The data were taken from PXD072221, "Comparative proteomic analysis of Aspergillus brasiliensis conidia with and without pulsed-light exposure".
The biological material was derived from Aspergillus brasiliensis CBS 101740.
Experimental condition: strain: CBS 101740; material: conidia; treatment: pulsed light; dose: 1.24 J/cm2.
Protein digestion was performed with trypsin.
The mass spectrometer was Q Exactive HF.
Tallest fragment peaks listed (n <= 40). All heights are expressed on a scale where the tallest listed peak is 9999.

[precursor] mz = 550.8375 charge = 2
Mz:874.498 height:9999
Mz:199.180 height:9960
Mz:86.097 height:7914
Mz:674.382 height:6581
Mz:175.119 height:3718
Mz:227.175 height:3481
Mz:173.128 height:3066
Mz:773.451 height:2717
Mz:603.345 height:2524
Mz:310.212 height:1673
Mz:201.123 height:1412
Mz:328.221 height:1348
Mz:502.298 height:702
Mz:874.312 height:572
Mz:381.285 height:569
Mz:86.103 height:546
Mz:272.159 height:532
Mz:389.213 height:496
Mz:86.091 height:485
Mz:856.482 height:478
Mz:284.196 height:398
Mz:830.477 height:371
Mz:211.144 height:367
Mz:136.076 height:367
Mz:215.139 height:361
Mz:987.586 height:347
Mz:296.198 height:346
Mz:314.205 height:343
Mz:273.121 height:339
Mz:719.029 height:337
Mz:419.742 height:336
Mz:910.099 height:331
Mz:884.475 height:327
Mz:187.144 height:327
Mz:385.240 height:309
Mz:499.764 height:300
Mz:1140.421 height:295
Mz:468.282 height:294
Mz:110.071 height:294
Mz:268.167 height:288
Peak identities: 175.119 = y1, 389.213 = y3, 502.298 = y4, 603.345 = y5, 674.382 = y6, 773.451 = y7, 874.498 = y8, 987.586 = y9, 227.175 = b2, 328.221 = b3, 273.121 = y2-NH3, 856.482 = y8-H2O, 310.212 = b3-H2O, 199.180 = a2, 173.128 = int(TV-CO), 187.144 = int(IT-CO), 201.123 = int(TV), 215.139 = int(IT), 272.159 = int(TVA), 296.198 = int(ITV-H2O), 314.205 = int(ITV), 86.097 = imm. L/I
Match: LITVATLVDR
ID confidence: 0.99
Competing matches: nothing close
Error: +0.3 ppm
Explained intensity: 90%
Cleavages seen: 8 of 9
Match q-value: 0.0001
From protein: 40S ribosomal protein S25 (ASPBRDRAFT_39634, A0A1L9US89)
Residues: 27-36
Organism: Aspergillus brasiliensis
Measured neutral mass: 1099.660 Da
Stretches of unproven order: V8-D9